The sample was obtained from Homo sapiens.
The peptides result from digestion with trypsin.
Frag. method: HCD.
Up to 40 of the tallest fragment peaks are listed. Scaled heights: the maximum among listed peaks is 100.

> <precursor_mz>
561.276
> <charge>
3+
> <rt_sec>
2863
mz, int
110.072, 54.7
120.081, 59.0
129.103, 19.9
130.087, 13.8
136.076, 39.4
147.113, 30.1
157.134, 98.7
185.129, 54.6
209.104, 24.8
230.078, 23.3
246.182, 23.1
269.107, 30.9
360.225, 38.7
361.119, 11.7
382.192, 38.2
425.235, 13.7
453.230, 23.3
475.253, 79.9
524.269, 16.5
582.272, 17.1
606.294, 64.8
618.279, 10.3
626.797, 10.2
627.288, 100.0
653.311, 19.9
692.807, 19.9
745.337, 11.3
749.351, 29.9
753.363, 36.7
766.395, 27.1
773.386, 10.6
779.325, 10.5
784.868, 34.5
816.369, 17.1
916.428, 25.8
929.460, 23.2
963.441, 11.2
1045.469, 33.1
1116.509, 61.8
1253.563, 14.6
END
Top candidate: LALMHAEYFMN[+0.9840]NVK
Assignment confidence: 90%
Not ruled out: LALMHAEYFMNN[+0.9840]VK 10%
The doubt is over which residue is modified.
Calculated monoisotopic mass: 1680.8004 Da
Intensity explained: 89%
Bonds covered: 13 of 13
Source protein: Kelch-like protein 10 (KLHL10, Q6JEL2)
Stretches of unproven order: none
Matched peaks (best match):
m/z 110.072: imm(H)
m/z 120.081: imm(F)
m/z 129.103: y1-H2O
m/z 130.087: y1-NH3
m/z 136.076: imm(Y)
m/z 147.113: y1
m/z 157.134: a2
m/z 185.129: b2
m/z 209.104: internal HA
m/z 230.078: internal N[+0.9840]N
m/z 246.182: y2
m/z 269.107: internal MH
m/z 360.225: y3
m/z 361.119: internal MN[+0.9840]N
m/z 382.192: internal LMH
m/z 453.230: internal ALMH
m/z 475.253: y4
m/z 606.294: y5
m/z 618.279: y10-H2O 2+
m/z 627.288: y10 2+
m/z 692.807: y11 2+
m/z 749.351: y12 2+
m/z 753.363: y6
m/z 766.395: b7
m/z 784.868: y13 2+
m/z 916.428: y7
m/z 929.460: b8
m/z 1045.469: y8
m/z 1116.509: y9
m/z 1253.563: y10